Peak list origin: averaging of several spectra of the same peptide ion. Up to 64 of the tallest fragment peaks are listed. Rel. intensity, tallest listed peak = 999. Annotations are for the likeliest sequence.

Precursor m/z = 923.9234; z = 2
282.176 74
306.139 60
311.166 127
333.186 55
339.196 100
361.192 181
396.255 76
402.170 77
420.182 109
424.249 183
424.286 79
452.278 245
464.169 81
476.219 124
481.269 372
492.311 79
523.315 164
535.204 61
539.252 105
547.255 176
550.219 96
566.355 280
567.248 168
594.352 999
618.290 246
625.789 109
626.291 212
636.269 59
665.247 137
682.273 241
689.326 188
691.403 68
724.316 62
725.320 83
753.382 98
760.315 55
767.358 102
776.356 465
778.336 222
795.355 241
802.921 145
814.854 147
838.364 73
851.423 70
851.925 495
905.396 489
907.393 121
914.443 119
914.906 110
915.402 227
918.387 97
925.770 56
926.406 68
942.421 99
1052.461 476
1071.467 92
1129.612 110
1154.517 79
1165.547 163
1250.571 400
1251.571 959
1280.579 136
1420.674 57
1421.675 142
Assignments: 361.192 y2 | 476.219 y3 | 547.255 y4 | 618.290 y5 | 689.326 y6 | 776.356 y7 | 905.396 y8 | 1052.461 y9 | 1165.547 y10 | 1280.579 y11 | 814.854 y14(2+) | 306.139 b3 | 420.182 b4 | 567.248 b5 | 682.273 b6 | 795.355 b7 | 942.421 b8 | 1071.467 b9 | 402.170 b4-H2O | 550.219 b5-NH3 | 665.247 b6-NH3 | 539.252 a5 | 767.358 a7 | 914.906 p-H2O(2+) | 915.402 p-NH3(2+) | 464.169 SNFD internal
Top candidate: FASNFDLFESAAADWR
Confidence: 0.99
Chemical formula: C85H115N21O26
Intensity explained: 41%
Bonds covered: 13 of 15
Order not shown by the fragments: F1-A2, W15-R16

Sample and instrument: Sample origin: Zea mays. Fragmentation type: CID.